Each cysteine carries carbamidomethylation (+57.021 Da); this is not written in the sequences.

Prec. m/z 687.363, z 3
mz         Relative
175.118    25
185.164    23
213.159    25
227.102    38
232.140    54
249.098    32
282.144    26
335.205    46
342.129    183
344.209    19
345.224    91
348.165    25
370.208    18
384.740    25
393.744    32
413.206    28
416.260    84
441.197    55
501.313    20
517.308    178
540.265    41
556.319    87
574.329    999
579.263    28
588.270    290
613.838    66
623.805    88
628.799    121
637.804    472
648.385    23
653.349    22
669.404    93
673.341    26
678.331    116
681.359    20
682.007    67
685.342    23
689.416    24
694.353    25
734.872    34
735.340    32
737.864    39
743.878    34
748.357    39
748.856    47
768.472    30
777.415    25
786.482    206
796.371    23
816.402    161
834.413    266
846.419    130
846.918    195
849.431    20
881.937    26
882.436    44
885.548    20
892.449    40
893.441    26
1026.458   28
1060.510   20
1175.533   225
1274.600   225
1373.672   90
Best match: SLYHFSVPEDVVLGTAIGR - 0.99
Elemental formula: C94H146N24O28 | Monoisotopic mass: 2059.0738 Da | Matched intensity: 81% | Bonds covered: 12 of 18 | From protein: Cadherin-8 (CDH8, P55286) | Location: 279-297 | Observed mass: 2059.067 Da | Residues the ladder does not order: S1-S6, P8-E9
Fragment annotation: 175.12 y1, 185.16 VL-CO internal, 213.16 VL internal, 227.10 PE internal, 232.14 y2, 335.21 y7-H2O 2+, 342.13 PED internal, 344.21 y7 2+, 345.22 y3, 384.74 y8-H2O 2+, 393.74 y8 2+, 416.26 y4, 441.20 VPED internal, 517.31 y5, 540.27 PEDVV internal, 556.32 y6-H2O, 574.33 y6, 579.26 b10-H2O 2+, 588.27 b10 2+, 613.84 y12 2+, 628.80 b11-H2O 2+, 637.80 b11 2+, 653.35 PEDVVL internal, 669.40 y7-H2O, 678.33 b12-H2O 2+, 681.36 precursor-H2O 3+, 734.87 b13-H2O 2+, 735.34 b6, 743.88 b13 2+, 768.47 y8-H2O, 786.48 y8, 816.40 b7-H2O, 834.41 b7, 849.43 b16-H2O 2+, 885.55 y9, 1060.51 b9, 1175.53 b10, 1274.60 b11, 1373.67 b12

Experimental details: The sample was prepared from Homo sapiens. Fragmentation type: HCD.